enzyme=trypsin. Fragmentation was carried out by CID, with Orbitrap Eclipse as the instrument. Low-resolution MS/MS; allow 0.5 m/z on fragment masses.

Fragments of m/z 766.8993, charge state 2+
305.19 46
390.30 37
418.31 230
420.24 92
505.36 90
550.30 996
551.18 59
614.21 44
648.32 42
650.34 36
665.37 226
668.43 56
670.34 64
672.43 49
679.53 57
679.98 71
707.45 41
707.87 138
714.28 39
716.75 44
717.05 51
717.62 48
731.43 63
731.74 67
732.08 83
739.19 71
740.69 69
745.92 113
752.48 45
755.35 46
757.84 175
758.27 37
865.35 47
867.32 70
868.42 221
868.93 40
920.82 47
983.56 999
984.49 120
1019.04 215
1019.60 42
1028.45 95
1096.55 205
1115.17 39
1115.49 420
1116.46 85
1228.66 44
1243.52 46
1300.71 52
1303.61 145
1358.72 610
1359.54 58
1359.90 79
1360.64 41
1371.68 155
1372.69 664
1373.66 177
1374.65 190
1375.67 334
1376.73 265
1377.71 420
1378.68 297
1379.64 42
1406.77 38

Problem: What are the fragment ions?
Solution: [(983.56, "b6"), (550.30, "y4"), (1358.72, "b9"), (1115.49, "y9"), (418.31, "b1"), (665.37, "y5"), (868.42, "b5"), (1096.55, "b7"), (757.84, "prec-H2O++"), (984.49, "b6 isotope"), (1028.45, "y8"), (420.24, "y3-NH3"), (505.36, "b2"), (1116.46, "y9 isotope"), (551.18, "y4 isotope"), (1359.54, "b9 isotope"), (668.43, "b3"), (865.35, "y7"), (1243.52, "b8"), (648.32, "y5-NH3"), (390.30, "a1"), (650.34, "b3-H2O")]

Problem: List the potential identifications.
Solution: [TMTpro]-LSYAEDLFDR
Chance of being right: 0.99